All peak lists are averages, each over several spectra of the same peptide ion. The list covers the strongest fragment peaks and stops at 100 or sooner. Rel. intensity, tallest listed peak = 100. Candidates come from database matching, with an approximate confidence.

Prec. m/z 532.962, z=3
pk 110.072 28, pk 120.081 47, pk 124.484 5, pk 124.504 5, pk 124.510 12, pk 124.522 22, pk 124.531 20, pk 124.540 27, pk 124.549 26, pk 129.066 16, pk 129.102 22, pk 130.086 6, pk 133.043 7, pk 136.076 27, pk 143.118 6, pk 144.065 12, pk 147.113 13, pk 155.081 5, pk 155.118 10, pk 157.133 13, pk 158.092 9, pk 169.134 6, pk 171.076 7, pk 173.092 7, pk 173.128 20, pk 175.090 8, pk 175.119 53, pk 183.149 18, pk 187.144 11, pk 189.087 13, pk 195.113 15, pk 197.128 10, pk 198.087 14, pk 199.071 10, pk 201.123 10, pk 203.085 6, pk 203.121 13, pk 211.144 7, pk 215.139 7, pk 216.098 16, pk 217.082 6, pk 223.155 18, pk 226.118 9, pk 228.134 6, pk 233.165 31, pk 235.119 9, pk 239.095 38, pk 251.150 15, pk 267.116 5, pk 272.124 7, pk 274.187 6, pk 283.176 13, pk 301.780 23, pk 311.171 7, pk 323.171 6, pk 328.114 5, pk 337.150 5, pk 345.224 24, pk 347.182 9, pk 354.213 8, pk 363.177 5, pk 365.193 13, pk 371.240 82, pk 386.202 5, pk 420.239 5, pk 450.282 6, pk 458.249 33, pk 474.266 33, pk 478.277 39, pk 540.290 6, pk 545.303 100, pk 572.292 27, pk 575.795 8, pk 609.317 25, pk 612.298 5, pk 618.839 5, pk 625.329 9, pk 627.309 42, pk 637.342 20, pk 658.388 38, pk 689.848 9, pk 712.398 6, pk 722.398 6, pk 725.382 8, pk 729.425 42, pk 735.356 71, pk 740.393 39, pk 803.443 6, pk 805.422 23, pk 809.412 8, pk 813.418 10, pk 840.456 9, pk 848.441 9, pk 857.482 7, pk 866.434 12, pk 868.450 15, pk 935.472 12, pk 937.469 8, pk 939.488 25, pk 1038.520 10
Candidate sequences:
#1 KPQESGIQAIAEAVR: 99%
Modified residues: none; Formula: C68H117N21O23; Cleavages seen: 10 of 14; Protein: Sensor histidine kinase DcuS (dcuS, P0AEC8); Protein positions: 76-90
Assignments:
  545.303 y5+
  175.119 y1+
  627.309 b6+
  729.425 y7+
  740.393 b7+
  658.388 y6+
  474.266 y4+
  939.488 b9+
  345.224 y3+
  868.450 b8+
  158.092 y1-NH3+
  840.456 y8-NH3+
  354.213 b3+
  272.124 int AEA
  857.482 y8+
  274.187 y2+
  712.398 y7-NH3+
  386.202 int SGIQ
  612.298 int PQESGI
  420.239 y8-H2O++

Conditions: This sample is of Escherichia coli origin. Fragmentation type: HCD.